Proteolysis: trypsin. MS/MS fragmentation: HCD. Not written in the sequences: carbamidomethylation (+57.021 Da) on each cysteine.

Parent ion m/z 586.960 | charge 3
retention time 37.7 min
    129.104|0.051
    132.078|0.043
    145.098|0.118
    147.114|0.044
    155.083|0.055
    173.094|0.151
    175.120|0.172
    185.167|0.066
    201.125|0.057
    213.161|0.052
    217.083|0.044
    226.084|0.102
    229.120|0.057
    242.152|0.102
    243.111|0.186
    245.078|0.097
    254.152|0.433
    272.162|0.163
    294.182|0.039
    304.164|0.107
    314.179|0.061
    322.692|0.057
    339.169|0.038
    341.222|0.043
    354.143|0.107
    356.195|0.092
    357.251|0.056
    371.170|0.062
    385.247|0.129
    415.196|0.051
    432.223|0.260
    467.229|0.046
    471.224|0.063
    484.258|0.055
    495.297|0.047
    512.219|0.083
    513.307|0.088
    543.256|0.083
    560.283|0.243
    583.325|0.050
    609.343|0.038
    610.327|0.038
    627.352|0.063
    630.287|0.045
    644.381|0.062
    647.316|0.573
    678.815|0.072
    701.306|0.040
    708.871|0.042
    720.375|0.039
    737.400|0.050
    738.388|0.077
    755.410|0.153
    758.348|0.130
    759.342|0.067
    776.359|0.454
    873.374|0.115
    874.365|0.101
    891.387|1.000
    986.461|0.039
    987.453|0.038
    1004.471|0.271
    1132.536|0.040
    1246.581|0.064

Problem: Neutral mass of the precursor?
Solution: It comes to 1757.858 Da, via (m/z − 1.00728) × 3.

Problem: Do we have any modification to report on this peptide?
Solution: No, there is none to report.

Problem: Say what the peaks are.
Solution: 145.10 [a2], 155.08 [b2-18], 173.09 [b2], 175.12 [y1], 185.17 [int. VL-28], 201.13 [int. TV], 213.16 [int. VL], 217.08 [int. ES], 229.12 [int. LD], 242.15 [int. LQ], 243.11 [int. QN], 245.08 [int. DE], 254.15 [b3-18], 272.16 [b3], 304.16 [y2], 341.22 [int. VLQ], 356.20 [int. LQN], 357.25 [a4], 371.17 [int. QNQ], 385.25 [b4], 415.20 [y3-17], 432.22 [y3], 471.22 [int. NQLD], 484.26 [int. LQNQ], 495.30 [b5-18], 513.31 [b5], 543.26 [y4-17], 560.28 [y4], 609.34 [b6-18], 610.33 [b6-17], 627.35 [b6], 630.29 [y5-17], 647.32 [y5], 678.82 [y11-18^2+], 737.40 [b7-18], 738.39 [b7-17], 755.41 [b7], 758.35 [y6-18], 776.36 [y6], 873.37 [y7-18], 874.37 [y7-17], 891.39 [y7], 986.46 [y8-18], 987.45 [y8-17], 1004.47 [y8], 1132.54 [y9], 1246.58 [y10]

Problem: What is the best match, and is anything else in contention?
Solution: ATVLQNQLDESQQER, very high

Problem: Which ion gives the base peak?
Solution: The ion y7 accounts for m/z 891.387: the last 7 residues (DESQQER), charge 1+.